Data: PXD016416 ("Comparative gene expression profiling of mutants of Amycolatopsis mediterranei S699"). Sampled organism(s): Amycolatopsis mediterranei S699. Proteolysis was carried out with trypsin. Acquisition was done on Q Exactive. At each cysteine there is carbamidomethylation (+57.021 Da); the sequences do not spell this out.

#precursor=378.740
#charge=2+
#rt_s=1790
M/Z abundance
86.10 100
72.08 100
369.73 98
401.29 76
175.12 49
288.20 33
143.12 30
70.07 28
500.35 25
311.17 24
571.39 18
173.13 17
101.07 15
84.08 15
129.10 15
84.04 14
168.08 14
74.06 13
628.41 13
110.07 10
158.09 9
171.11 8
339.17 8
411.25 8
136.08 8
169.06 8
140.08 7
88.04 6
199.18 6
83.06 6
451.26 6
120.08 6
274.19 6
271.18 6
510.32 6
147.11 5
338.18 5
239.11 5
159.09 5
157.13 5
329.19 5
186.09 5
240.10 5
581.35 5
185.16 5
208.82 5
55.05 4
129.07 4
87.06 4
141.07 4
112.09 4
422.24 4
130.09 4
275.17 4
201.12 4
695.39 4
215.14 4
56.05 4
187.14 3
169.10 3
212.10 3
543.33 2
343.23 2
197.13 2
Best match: QGAVLLR
Confidence in the match: confident
Mods: none; Formula: C33H61N11O9; Explained intensity: 71%; Cleavages seen: 6 of 6; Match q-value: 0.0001; Protein: Isoleucine--tRNA ligase (ileS, A0A9R0NVN2); Protein's organism: Amycolatopsis mediterranei; Precursor neutral mass: 755.465 Da; Order not fixed by the main ion series: none
Identified fragments: Imm-V at 72.08 | Imm-Q-NH3 at 84.04 | Imm-L/I at 86.10 | a1 at 101.07 | Imm-R-NH3 at 112.09 | internal-GA at 129.07 | internal-AV-CO at 143.12 | a2 at 158.09 | b2-H2O at 168.08 | b2-NH3 at 169.06 | internal-AV at 171.11 | y1 at 175.12 | b2 at 186.09 | b3-H2O at 239.11 | b3-NH3 at 240.10 | y2-NH3 at 271.18 | y2 at 288.20 | b4-H2O at 338.18 | b4-NH3 at 339.17 | p-H2O++ at 369.73 | y3 at 401.29 | b5-H2O at 451.26 | y4 at 500.35 | y5 at 571.39 | y6 at 628.41
Further peaks fit a co-eluting peptide: NKDGSLTVNAVHVR [z=4] - y2 at 274.19 | y3 at 411.25 | y4 at 510.32 | y5 at 581.35 | y6 at 695.39